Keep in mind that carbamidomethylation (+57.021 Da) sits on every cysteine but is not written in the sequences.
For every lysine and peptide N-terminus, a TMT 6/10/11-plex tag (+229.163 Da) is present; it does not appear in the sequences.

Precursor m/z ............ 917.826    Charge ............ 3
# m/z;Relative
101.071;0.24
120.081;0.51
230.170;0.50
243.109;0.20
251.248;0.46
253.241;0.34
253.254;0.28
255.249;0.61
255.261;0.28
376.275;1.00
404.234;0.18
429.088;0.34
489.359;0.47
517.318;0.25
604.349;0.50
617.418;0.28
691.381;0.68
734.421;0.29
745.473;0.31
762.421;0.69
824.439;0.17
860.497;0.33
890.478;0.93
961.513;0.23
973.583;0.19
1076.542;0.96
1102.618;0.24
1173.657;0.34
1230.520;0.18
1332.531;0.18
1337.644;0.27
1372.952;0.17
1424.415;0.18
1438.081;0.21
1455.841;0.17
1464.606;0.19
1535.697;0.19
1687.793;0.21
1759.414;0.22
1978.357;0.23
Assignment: SSLSSAQADFNQLAELDQQIK - high
Modified residues: only the fixed ones; Observed mass: 2750.456 Da
Peak assignments: y1 = 376.275, y2 = 489.359, y3 = 617.418, y4 = 745.473, y5 = 860.497, y6 = 973.583, y7 = 1102.618, y8 = 1173.657, b2 = 404.234, b3 = 517.318, b4 = 604.349, b5 = 691.381, b6 = 762.421, b7 = 890.478, b8 = 961.513, b9 = 1076.542, b11 = 1337.644, a6 = 734.421, internal NQ = 243.109, imm. Q = 101.071, imm. F = 120.081, whole tag = 230.170

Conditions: Sample source (organism): Cyprinodon variegatus. Conditions of this sample: run type: fraction series; material: liver; sex: male; TMT mix: 5 ethinyl estradiol 100 ng/L pools and 5 solvent control (DMSO) pools; time: 7 days exposure. The protease used was trypsin. The mass spectrometer was LTQ Orbitrap Elite.